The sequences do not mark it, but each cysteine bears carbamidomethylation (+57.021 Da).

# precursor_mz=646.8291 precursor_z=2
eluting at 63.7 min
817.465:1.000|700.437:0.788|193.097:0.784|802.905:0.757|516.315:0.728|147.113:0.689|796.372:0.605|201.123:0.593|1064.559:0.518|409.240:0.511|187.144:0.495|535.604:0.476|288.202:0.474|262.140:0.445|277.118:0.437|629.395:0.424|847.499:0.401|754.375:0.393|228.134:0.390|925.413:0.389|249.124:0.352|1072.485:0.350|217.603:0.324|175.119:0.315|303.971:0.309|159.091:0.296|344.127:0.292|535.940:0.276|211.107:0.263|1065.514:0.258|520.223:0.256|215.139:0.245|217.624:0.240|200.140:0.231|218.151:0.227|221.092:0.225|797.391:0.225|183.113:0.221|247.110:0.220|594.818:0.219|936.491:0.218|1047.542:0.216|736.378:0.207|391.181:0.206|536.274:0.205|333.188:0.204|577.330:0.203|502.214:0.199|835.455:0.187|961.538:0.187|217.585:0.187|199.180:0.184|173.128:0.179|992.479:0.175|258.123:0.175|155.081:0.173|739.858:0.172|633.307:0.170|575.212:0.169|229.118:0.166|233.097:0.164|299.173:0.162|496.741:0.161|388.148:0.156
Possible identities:
* EDSNFALGQLAK 0.99
PTMs: none
Calculated mass: 1291.6408 Da
Precursor error: +2.2 ppm
Backbone bonds with an ion: 7 of 11
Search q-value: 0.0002
Protein: DIS3-like exonuclease 2 (DIS3L2, E1B7R0)
Protein positions: 310-321
Peak annotations: 147.113 = y_1, 200.140 = y_2-H2O, 201.123 = y_2-NH3, 218.151 = y_2, 516.315 = y_5, 575.212 = b_5-H2O, 629.395 = y_6, 700.437 = y_7, 847.499 = y_8, 961.538 = y_9

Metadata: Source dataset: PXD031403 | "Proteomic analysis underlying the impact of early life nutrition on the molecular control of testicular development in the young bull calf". The sample comes from Bos taurus. Recorded for this sample: material: testes parenchyma. Cleaved with trypsin. Spectra were recorded on Q Exactive using HCD fragmentation.